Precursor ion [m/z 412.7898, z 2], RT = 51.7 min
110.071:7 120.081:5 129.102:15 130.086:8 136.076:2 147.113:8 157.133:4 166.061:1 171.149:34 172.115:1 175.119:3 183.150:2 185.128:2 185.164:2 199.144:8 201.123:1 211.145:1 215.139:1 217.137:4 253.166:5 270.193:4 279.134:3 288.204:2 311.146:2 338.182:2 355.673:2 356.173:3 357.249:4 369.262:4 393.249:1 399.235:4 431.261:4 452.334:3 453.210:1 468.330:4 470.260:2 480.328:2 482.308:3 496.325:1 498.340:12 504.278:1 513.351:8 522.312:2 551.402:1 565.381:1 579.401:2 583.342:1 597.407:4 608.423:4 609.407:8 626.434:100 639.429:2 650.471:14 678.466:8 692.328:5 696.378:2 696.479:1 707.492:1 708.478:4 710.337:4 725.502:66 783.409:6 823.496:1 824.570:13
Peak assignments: 129.102 is y1-H2O | 130.086 is y1-NH3 | 147.113 is y1 | 171.149 is a2 | 183.150 is int PI-CO | 199.144 is b2 | 211.145 is int PI | 270.193 is int LR | 357.249 is y3 | 369.262 is int VLR | 468.330 is b4 | 480.328 is int LRPI | 496.325 is y4-NH3 | 513.351 is y4 | 565.381 is b5 | 609.407 is y5-NH3 | 626.434 is y5 | 650.471 is a6 | 678.466 is b6 | 708.478 is y6-NH3 | 725.502 is y6 | 824.570 is precursor
Likeliest peptide: VVLRPIK
P(correct): 0.99
Modifications: none; Monoisotopic mass: 823.5644 Da; Mass error: +0.8 ppm; Matched intensity: 72%; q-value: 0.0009; Precursor neutral mass: 823.565 Da

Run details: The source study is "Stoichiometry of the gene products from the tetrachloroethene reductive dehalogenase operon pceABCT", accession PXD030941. Proteolysis: trypsin. Spectra were acquired on Orbitrap Exploris 480.